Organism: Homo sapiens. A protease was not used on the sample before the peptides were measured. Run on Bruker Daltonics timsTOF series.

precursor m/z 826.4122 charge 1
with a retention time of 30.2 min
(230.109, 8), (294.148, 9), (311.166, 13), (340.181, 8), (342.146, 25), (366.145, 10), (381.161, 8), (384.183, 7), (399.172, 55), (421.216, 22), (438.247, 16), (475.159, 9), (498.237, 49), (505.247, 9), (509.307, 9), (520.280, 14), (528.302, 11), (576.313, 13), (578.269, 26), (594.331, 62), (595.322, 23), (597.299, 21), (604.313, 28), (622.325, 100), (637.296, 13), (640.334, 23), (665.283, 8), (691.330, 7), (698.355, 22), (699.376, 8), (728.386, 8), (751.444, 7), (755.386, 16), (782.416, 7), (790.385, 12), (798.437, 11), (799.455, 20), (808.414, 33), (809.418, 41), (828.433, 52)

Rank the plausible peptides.
AGTVVGHW (0.99)

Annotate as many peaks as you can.
230.11 b_3 | 294.15 internal VGH | 311.17 b_4-H2O | 342.15 y_2 | 381.16 y_3-H2O | 399.17 y_3 | 498.24 y_4 | 594.33 a_7 | 597.30 y_5 | 604.31 b_7-H2O | 622.33 b_7 | 698.36 y_6 | 755.39 y_7 | 808.41 precursor-H2O

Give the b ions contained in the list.
b3 and b7.

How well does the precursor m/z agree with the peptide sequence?
Error -10.2 ppm vs. calculated m/z 826.4206.